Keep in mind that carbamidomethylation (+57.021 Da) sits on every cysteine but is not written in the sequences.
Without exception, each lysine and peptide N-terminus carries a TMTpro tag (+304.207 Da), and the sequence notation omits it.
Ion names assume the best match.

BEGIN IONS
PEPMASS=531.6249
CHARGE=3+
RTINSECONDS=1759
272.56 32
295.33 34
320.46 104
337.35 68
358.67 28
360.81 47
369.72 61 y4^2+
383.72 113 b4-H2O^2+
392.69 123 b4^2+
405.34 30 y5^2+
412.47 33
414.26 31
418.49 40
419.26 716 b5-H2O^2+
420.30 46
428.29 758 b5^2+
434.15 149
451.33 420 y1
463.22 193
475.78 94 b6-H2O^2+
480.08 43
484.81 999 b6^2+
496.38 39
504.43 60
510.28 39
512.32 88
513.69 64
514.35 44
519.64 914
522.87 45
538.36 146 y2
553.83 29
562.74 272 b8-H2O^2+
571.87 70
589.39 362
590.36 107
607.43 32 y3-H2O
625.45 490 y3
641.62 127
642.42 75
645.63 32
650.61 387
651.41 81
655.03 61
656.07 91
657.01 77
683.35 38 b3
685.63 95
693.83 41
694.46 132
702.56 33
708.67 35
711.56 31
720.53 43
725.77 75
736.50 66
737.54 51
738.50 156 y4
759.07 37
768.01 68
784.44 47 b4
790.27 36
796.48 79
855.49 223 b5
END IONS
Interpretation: CAM(ox)TALSSK
Certainty: near certain
Could also be: none found
Modifications: oxidation on M3
Chemical formula: C54[13C]14H119N13[15N]4O21S2
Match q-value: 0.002
From protein: T-complex protein 1 subunit eta (CCT7, Q99832)
Residues: 158-166
Protein's organism: Homo sapiens
Order not shown by the fragments: C1-M3

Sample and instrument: The biological source of the sample is Homo sapiens. Protease: trypsin. Note that the data were acquired on Orbitrap Eclipse with CID fragmentation. Fragment m/z values are accurate only to about 0.5.